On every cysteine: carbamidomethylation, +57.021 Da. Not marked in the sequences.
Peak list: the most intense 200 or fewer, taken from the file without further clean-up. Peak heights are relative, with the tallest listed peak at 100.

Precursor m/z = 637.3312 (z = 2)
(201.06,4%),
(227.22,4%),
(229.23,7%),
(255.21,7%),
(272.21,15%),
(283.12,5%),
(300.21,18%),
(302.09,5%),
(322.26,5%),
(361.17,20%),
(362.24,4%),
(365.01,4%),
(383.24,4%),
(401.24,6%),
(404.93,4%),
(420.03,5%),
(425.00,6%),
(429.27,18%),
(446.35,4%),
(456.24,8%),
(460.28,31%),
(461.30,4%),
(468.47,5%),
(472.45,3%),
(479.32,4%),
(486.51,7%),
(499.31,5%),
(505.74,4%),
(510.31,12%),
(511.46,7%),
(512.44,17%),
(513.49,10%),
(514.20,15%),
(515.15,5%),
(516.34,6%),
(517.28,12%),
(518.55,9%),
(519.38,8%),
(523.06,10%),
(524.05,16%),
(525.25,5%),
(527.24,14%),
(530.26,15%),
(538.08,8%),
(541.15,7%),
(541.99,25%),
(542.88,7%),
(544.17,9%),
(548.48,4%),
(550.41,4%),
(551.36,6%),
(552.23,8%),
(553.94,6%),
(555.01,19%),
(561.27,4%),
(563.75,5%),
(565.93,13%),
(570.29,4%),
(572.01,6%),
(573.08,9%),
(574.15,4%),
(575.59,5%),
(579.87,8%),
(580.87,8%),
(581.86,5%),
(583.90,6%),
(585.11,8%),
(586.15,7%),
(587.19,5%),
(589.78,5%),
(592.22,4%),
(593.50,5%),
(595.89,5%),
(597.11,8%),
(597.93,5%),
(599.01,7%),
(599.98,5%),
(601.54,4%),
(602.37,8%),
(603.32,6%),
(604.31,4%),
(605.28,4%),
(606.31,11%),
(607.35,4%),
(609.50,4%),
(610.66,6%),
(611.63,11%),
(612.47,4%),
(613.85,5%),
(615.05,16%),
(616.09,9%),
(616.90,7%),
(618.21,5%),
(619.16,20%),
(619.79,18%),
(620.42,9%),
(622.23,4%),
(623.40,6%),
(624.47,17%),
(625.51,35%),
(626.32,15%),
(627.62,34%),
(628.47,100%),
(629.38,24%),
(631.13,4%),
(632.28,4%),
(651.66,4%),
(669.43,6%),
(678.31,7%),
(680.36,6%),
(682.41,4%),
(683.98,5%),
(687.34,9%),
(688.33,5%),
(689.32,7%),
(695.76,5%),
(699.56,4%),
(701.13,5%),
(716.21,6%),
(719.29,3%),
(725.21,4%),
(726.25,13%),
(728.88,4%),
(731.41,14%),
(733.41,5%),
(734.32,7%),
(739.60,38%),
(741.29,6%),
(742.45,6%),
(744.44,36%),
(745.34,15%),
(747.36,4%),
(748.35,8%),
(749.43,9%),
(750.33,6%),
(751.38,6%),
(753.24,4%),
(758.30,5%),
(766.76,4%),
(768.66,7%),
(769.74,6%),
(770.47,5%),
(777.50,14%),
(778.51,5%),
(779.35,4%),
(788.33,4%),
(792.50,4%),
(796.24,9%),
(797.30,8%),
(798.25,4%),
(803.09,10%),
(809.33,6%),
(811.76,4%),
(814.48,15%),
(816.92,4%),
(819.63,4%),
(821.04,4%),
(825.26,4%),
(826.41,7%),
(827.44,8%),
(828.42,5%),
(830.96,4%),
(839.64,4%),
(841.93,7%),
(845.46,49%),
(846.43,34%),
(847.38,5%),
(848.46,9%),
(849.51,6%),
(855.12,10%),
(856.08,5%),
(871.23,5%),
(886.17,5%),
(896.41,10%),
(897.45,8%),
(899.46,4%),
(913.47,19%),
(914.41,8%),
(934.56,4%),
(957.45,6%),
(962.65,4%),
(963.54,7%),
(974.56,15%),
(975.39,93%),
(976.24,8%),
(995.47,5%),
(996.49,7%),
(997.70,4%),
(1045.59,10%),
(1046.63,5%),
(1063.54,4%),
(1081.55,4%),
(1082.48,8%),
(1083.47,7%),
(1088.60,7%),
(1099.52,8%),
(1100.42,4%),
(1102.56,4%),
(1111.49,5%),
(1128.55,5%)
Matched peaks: 361.17 -> y2 +WR; 460.28 -> y3 +V; 687.34 -> y5 +NI; 744.44 -> y6 +G; 845.46 -> y7 +T; 974.56 -> y8 +E; 1045.59 -> y9 +A; 229.23 -> b2 +LD; 300.21 -> b3 +A; 429.27 -> b4 +E; 530.26 -> b5 +T; 814.48 -> b8 +GNI; 913.47 -> b9 +V; 1099.52 -> b10 +W; 827.44 -> y7-H2O; 896.41 -> b9-NH3; 1081.55 -> b10-H2O; 272.21 -> a3; 401.24 -> a4; 628.47 -> precursor-H2O++; 362.24 -> y2 M+1; 461.30 -> y3 M+1; 688.33 -> y5 M+1; 745.34 -> y6 M+1; 846.43 -> y7 M+1; 914.41 -> b9 M+1; 1046.63 -> y9 M+1; 1100.42 -> b10 M+1
Match: LDAETGNIVWR
Probability correct: 99%
PTMs: none | Molecular formula: C56H88N16O18 | Explained intensity: 27% | Bond coverage: 8 of 10 | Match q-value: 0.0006 | Protein match: Pyrrolo-quinoline quinone repeat domain-containing protein (KP509_09G015400, A0A8T2U0H1) | Species: Ceratopteris richardii | Measured neutral mass: 1272.648 Da

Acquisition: Taxon: Ceratopteris richardii. The sample: run type: fraction series; material: frond extract; extract: native extract, size exclusion chromatography. Digestion enzyme: trypsin. Run on Orbitrap Fusion. Fragment m/z values are accurate only to about 0.5.